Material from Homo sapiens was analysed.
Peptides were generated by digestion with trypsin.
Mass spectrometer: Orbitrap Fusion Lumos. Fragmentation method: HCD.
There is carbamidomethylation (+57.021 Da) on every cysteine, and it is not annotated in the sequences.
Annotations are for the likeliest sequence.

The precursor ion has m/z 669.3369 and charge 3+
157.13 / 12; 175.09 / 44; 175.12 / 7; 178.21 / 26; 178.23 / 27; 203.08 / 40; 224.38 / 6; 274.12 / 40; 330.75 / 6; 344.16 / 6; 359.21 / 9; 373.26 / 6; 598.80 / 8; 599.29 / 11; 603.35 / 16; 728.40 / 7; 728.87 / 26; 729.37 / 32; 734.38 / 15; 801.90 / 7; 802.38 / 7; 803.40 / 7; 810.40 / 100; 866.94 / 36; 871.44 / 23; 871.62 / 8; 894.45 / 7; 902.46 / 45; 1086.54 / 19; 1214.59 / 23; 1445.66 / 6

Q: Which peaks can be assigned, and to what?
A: {"175.12": "y1+", "373.26": "y3+", "603.35": "y5+", "871.44": "y7+", "1086.54": "y9+", "1214.59": "y10+", "728.87": "y11++", "810.40": "y12++", "866.94": "y13++", "902.46": "y14++", "203.08": "b2+", "274.12": "b3+", "598.80": "y10-H2O++", "599.29": "y10-NH3++", "801.90": "y12-NH3++", "175.09": "a2+", "729.37": "y11++ isotope"}

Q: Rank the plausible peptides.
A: {"AMAIYK(gg)QSQHMTEVVR": "99%"}

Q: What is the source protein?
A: Cellular tumor antigen p53 (TP53, P04637), residues 159 to 174.

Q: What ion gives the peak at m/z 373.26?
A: The identity of the m/z 373.26 peak is y3+: the last 3 residues (VVR), charge 1+.

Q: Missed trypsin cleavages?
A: Zero.